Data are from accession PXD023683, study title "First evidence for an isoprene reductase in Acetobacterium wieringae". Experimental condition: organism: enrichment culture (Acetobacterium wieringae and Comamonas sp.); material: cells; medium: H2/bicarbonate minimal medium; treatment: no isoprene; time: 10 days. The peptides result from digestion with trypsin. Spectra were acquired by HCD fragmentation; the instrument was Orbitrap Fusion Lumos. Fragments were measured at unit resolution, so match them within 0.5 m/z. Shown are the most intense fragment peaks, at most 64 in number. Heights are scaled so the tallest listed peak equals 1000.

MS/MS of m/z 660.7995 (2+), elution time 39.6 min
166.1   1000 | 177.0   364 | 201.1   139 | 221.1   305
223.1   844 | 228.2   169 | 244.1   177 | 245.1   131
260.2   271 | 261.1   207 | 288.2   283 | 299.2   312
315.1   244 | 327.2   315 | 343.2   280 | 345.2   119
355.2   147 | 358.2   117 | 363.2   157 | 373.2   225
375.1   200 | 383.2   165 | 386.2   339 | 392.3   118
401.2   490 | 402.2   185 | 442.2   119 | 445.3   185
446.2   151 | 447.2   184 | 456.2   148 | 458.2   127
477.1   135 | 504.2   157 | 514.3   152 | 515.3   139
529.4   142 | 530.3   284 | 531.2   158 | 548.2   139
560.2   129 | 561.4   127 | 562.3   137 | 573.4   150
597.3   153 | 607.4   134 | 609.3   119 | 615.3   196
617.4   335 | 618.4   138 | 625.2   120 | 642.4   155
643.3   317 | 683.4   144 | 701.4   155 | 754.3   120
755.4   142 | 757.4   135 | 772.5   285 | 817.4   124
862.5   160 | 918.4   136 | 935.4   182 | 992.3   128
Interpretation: LGGVMDQAYYGF
Estimated probability: 0.99
Mods: none; Formula: C61H85N13O18S; Calculated mass: 1319.5856 Da; Error: -0.9 ppm; Share of listed intensity explained: 32%; Cleavages seen: 9 of 11; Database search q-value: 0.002
Explained peaks:
- 166.1: y1
- 223.1: y2
- 228.2: b3
- 299.2: a4
- 327.2: b4
- 386.2: y3
- 458.2: b5
- 573.4: b6
- 683.4: b7-H2O
- 701.4: b7
- 754.3: b8-H2O
- 772.5: b8
- 918.4: b9-NH3
- 935.4: b9